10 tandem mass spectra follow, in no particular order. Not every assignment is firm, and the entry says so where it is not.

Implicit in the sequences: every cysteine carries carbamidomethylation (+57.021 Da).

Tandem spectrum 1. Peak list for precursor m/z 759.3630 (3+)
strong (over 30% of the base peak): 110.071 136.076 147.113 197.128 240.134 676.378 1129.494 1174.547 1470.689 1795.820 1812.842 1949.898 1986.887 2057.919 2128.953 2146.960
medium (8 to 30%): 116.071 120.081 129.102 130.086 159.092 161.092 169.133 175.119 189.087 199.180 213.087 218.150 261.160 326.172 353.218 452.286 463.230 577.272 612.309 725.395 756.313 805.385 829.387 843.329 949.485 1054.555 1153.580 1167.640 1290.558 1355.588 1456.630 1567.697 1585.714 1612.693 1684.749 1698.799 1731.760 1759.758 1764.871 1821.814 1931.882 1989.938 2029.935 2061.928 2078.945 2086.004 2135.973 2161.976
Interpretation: STPDVDSN[Deamidated]QYLSELLAEHQK as its M+1 isotope
Match confidence: favoured, 65%
Also possible: STPDVDSNQ[Deamidated]YLSELLAEHQK as its M+1 isotope - outside chance, 15%
Ions assigned under the best match:
- 110.071: imm(H)
- 129.102: y1-H2O+
- 130.086: y1-NH3+
- 136.076: imm(Y)
- 147.113: y1+
- 161.092: a2+
- 189.087: b2+
- 612.309: y5+
- 725.395: y6+
- 1054.555: y9+
- 1167.640: y10+
- 1290.558: b12-H2O+
- 1989.938: y17+
- 2128.953: b19+

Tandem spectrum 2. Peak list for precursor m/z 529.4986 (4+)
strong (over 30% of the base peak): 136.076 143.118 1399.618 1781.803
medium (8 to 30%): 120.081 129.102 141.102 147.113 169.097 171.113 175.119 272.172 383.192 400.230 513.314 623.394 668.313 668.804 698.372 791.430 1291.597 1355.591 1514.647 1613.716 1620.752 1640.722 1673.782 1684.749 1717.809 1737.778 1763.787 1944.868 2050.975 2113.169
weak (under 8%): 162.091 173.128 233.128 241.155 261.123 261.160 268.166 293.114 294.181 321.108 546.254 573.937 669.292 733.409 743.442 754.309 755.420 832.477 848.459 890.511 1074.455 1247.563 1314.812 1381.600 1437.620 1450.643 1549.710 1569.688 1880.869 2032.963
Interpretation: GIYPAVDPLDSTSTM[Oxidation]LQPR, carrying a calcium ion in place of two protons (+37.947 Da) at an undetermined site
Match confidence: probable, 90%
Ions assigned:
- 136.076: imm(Y)
- 141.102: internal-PA-CO
- 143.118: a2+
- 169.097: internal-PA
- 171.113: b2+
- 175.119: y1+
- 233.128: internal-YP-CO
- 261.123: internal-YP
- 268.166: internal-PAV
- 272.172: y2+
- 383.192: internal-PAVD
- 400.230: y3+
- 513.314: y4+
- 1381.600: y12-H2O+
- 1399.618: y12+
- 1437.620: b14-H2O+
- 1450.643: y13-CH4SO+
- 1514.647: y13+
- 1549.710: y14-CH4SO+
- 1613.716: y14+
- 1620.752: y15-CH4SO+
- 1684.749: y15+
- 1717.809: y16-CH4SO+
- 1763.787: y16-H2O+
- 1781.803: y16+
- 1880.869: y17-CH4SO+
- 1944.868: y17+

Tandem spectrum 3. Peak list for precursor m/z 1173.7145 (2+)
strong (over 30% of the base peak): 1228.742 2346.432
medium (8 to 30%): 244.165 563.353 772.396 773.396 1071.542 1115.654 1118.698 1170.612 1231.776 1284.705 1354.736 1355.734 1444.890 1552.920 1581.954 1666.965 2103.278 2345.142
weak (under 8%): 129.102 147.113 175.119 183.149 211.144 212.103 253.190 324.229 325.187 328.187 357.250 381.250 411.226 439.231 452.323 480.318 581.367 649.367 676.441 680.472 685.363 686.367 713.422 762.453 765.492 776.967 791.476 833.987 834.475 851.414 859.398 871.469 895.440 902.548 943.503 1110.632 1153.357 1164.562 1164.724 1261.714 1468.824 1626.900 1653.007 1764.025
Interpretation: [Delta:H(2)C(2)]-LLAGVTIAHGGVLPNINPILLPK
Match confidence: favoured, 80%
Ions assigned:
- 129.102: y1-H2O+
- 147.113: y1+
- 183.149: internal-LP-CO
- 211.144: internal-LP
- 212.103: internal-PN
- 244.165: y2+
- 253.190: b2+
- 324.229: b3+
- 325.187: internal-LPN
- 357.250: y3+
- 381.250: b4+
- 439.231: internal-PNIN
- 452.323: y4-H2O+
- 480.318: b5+
- 563.353: b6-H2O+
- 581.367: b6+
- 649.367: internal-PNINPI
- 676.441: b7-H2O+
- 680.472: y6+
- 765.492: b8+
- 776.967: b16++
- 791.476: y15++
- 833.987: b17++
- 902.548: b9+
- 1115.654: b12+
- 1118.698: y10+
- 1164.724: precursor-H2O++
- 1228.742: b13+
- 1231.776: y11+
- 1444.890: y14+
- 1552.920: b16+
- 1581.954: y15+
- 1666.965: b17+
- 1764.025: b18+
- 2103.278: b21+
- 2346.432: precursor+

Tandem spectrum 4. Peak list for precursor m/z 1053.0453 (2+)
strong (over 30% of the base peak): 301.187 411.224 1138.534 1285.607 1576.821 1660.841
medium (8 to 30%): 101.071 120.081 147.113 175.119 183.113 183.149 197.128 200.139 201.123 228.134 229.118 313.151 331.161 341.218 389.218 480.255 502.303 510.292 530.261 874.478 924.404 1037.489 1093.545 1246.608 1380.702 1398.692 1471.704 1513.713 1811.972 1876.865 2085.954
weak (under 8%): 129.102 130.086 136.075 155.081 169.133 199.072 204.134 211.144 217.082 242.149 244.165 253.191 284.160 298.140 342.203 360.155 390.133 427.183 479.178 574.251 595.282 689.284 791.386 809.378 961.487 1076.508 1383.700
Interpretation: TTQIPQFVLDAVEVETADK as its M+1 isotope
Match confidence: probable, 90%
Modifications: none; Molecular formula: C93H150N22O33
Ions assigned:
- 101.071: imm(Q)
- 120.081: imm(F)
- 129.102: y1-H2O+
- 130.086: y1-NH3+
- 147.113: y1+
- 313.151: b3-H2O+
- 331.161: b3+
- 961.487: y9+
- 1076.508: y10+
- 1660.841: y15+

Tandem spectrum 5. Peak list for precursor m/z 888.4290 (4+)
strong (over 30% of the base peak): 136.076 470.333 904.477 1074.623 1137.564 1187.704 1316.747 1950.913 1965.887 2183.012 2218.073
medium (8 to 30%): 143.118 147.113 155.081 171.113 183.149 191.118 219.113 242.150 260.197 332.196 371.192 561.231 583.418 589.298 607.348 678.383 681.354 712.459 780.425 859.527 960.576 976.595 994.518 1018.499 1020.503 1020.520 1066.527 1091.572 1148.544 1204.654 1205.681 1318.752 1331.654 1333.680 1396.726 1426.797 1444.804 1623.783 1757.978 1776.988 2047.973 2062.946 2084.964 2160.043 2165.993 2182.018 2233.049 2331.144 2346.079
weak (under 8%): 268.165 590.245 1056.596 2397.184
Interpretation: VAGGPLGEVVDPLYPGGSFDPLGLADDPEAFAELK and a calcium ion in place of two protons (+37.947 Da), position not fixed by the fragments
Match confidence: uncertain, 40%
Ions assigned:
- 136.076: imm(Y)
- 143.118: a2+
- 147.113: y1+
- 171.113: b2+
- 242.150: internal-GLA
- 260.197: y2+
- 268.165: internal-GPL
- 607.348: y5+
- 678.383: y6+
- 681.354: b8+
- 780.425: b9+
- 904.477: y8+
- 994.518: b11+
- 1091.572: b12+
- 1204.654: b13+
- 1965.887: b20+
- 2062.946: b21+
- 2233.049: b23+

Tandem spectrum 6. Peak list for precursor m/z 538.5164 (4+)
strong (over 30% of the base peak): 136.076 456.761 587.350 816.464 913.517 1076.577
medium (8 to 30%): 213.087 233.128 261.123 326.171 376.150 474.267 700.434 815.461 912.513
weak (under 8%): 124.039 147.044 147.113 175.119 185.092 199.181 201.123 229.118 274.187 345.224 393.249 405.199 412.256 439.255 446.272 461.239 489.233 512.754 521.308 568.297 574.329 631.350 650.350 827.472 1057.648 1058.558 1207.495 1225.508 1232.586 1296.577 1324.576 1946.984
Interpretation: GM[Oxidation]EVIDTGAPISVPVGGATLGR and a calcium ion in place of two protons (+37.947 Da), position not fixed by the fragments
Match confidence: uncertain, 40%
Ions assigned:
- 175.119: y1+
- 345.224: y3+
- 446.272: y4+
- 574.329: y6+
- 631.350: y7+
- 827.472: y9+
- 1207.495: b12-H2O+
- 1225.508: b12+
- 1296.577: a13+
- 1324.576: b13+
- 1946.984: y20+

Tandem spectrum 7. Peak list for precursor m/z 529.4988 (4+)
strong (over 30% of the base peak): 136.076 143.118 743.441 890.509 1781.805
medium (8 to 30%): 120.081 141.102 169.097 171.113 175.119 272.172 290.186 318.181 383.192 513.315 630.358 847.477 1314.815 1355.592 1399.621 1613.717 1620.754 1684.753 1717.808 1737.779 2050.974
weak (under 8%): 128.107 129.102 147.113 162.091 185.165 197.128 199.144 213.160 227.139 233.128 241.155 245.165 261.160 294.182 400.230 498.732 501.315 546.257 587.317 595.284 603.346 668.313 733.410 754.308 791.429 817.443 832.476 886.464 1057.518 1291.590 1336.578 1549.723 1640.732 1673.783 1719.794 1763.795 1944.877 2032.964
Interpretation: GIYPAVDPLDSTSTM[Oxidation]LQPR + a calcium ion in place of two protons (+37.947 Da) (site open)
Match confidence: probable, 90%
Ions assigned:
- 136.076: imm(Y)
- 143.118: a2+
- 171.113: b2+
- 175.119: y1+
- 272.172: y2+
- 400.230: y3+
- 513.315: y4+
- 754.308: b7+
- 1336.578: b13-H2O+
- 1549.723: y14-CH4SO+
- 1613.717: y14+
- 1620.754: y15-CH4SO+
- 1684.753: y15+
- 1717.808: y16-CH4SO+
- 1763.795: y16-H2O+
- 1781.805: y16+
- 1944.877: y17+

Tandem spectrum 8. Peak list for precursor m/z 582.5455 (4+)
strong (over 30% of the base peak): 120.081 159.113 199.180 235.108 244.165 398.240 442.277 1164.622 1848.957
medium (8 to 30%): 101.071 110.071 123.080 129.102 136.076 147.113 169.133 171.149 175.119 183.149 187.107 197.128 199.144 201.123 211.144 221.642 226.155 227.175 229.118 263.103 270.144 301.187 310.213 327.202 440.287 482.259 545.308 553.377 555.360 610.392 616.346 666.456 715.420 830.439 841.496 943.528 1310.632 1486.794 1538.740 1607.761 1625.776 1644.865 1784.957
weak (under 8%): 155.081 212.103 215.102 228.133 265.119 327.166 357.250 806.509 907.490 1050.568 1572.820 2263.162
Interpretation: SVYEPLQTGLIAIDSM[Oxidation]IPIGR and a calcium ion in place of two protons (+37.947 Da), position not fixed by the fragments
Match confidence: uncertain, 40%
Ions assigned:
- 101.071: imm(Q)
- 136.076: imm(Y)
- 159.113: a2+
- 175.119: y1+
- 187.107: b2+
- 221.642: y4++
- 442.277: y4+
- 555.360: y5+
- 1538.740: b14+
- 1607.761: b15-H2O+
- 1625.776: b15+
- 1784.957: y17-CH4SO+
- 1848.957: y17+

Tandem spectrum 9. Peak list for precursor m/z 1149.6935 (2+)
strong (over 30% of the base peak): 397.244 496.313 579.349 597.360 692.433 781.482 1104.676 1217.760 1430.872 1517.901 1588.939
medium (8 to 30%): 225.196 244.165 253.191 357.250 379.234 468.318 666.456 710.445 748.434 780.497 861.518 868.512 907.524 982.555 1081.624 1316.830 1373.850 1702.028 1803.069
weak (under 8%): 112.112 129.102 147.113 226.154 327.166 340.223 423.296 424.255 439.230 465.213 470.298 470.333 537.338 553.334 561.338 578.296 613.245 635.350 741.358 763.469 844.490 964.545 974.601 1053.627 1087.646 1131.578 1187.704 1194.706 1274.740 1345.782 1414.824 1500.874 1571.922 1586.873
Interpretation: [Delta:H(2)C(2)]-LLSGVTIASGGVLPNINPVLLPK
Match confidence: probable, 90%
Modifications: an acetaldehyde adduct on the N-terminus; Precursor error: +0.1 ppm
Ions assigned:
- 112.112: a1+
- 129.102: y1-H2O+
- 147.113: y1+
- 225.196: a2+
- 226.154: y2-H2O+
- 244.165: y2+
- 253.191: b2+
- 340.223: b3+
- 357.250: y3+
- 379.234: b4-H2O+
- 397.244: b4+
- 423.296: internal-PVLL
- 424.255: internal-VLPN
- 439.230: internal-PNIN
- 468.318: a5+
- 470.333: y4+
- 496.313: b5+
- 579.349: b6-H2O+
- 597.360: b6+
- 635.350: internal-PNINPV
- 666.456: y6+
- 692.433: b7-H2O+
- 710.445: b7+
- 763.469: b8-H2O+
- 780.497: y7+
- 781.482: b8+
- 868.512: b9+
- 907.524: b10-H2O+
- 964.545: b11-H2O+
- 982.555: b11+
- 1053.627: a12+
- 1081.624: b12+
- 1087.646: y10-NH3+
- 1104.676: y10+
- 1194.706: b13+
- 1217.760: y11+
- 1316.830: y12+
- 1373.850: y13+
- 1430.872: y14+
- 1500.874: b16-H2O+
- 1517.901: y15+
- 1571.922: y16-NH3+
- 1588.939: y16+
- 1702.028: y17+
- 1803.069: y18+

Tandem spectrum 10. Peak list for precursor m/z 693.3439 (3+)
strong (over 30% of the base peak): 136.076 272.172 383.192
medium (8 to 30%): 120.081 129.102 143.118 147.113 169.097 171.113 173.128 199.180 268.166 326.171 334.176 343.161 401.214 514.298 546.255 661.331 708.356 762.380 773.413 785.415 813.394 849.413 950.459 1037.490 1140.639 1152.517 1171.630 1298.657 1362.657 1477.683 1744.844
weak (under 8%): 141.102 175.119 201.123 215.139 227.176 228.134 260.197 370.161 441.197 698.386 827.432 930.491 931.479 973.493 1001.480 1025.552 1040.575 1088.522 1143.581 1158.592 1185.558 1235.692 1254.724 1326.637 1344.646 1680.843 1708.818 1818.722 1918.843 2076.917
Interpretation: GIYPAVDPLDSTSTM[Oxidation]LQ[Deamidated]PR
Match confidence: secure, 99%
Modifications: oxidation on M15 and deamidation on Q17; Molecular formula: C90H144N22O32S; Precursor error: +2.9 ppm
Ions assigned:
- 136.076: imm(Y)
- 141.102: internal-PA-CO
- 143.118: a2+
- 169.097: internal-PA
- 171.113: b2+
- 175.119: y1+
- 268.166: internal-PAV
- 272.172: y2+
- 326.171: internal-DPL
- 334.176: b3+
- 383.192: internal-PAVD
- 401.214: y3+
- 441.197: internal-DPLD
- 514.298: y4+
- 661.331: y5+
- 698.386: y6-CH4SO+
- 762.380: y6+
- 785.415: y7-CH4SO+
- 849.413: y7+
- 950.459: y8+
- 973.493: y9-CH4SO+
- 1037.490: y9+
- 1088.522: y10-CH4SO+
- 1152.517: y10+
- 1298.657: y12-CH4SO+
- 1344.646: y12-H2O+
- 1362.657: y12+
- 1477.683: y13+
- 1680.843: y16-CH4SO+
- 1744.844: y16+

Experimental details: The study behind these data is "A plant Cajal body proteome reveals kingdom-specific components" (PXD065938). Sample species: Nicotiana benthamiana. Enzymatic digestion was performed using trypsin. Processing: isotope clusters collapsed and converted to charge 1; other peaks left as measured.